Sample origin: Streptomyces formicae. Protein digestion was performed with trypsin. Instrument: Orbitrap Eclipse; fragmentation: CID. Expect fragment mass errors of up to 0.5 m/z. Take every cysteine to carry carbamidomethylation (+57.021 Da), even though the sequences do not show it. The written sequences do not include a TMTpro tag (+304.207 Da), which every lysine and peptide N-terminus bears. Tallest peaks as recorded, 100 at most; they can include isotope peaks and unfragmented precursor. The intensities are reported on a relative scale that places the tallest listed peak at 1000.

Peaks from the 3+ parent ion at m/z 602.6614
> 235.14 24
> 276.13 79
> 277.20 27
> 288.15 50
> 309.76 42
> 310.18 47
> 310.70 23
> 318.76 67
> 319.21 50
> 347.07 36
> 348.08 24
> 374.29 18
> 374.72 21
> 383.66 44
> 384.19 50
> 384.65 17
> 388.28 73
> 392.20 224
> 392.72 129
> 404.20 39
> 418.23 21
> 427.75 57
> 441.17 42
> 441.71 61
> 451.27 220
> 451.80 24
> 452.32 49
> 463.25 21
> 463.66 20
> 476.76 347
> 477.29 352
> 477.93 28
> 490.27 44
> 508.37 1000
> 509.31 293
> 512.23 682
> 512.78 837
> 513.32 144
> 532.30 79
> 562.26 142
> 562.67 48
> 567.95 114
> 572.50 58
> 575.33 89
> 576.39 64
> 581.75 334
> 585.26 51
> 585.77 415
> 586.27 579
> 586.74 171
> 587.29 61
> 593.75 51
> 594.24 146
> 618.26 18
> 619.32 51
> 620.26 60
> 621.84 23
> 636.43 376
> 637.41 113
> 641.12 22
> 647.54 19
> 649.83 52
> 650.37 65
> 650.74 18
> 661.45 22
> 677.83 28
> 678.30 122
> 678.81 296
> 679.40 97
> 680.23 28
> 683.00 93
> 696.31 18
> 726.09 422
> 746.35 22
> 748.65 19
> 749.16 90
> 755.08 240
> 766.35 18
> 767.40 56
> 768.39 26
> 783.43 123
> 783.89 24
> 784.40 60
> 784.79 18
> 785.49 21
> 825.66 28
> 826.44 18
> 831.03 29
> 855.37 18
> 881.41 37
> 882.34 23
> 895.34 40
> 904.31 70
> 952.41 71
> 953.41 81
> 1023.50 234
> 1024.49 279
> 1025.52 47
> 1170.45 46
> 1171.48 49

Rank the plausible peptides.
EDAFNAAFQGK [secure]

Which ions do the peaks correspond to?
| m/z | ion |
|---|---|
| 451.27 | y(1) |
| 508.37 | y(2) |
| 636.43 | y(3) |
| 783.43 | y(4) |
| 392.20 | y(4) 2+ |
| 427.75 | y(5) 2+ |
| 463.25 | y(6) 2+ |
| 594.24 | y(8) 2+ |
| 620.26 | b(3) |
| 767.40 | b(4) |
| 881.41 | b(5) |
| 441.17 | b(5) 2+ |
| 952.41 | b(6) |
| 476.76 | b(6) 2+ |
| 1023.50 | b(7) |
| 512.23 | b(7) 2+ |
| 586.27 | b(8) 2+ |
| 649.83 | b(9) 2+ |
| 678.81 | b(10) 2+ |
| 619.32 | y(3)-NH3 |
| 509.31 | y(2) M+1 |
| 637.41 | y(3) M+1 |
| 768.39 | b(4) M+1 |
| 882.34 | b(5) M+1 |

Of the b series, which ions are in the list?
b3, b4, b5, b6, b7, b8, b9 and b10.

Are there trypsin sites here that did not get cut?
No missed cleavages.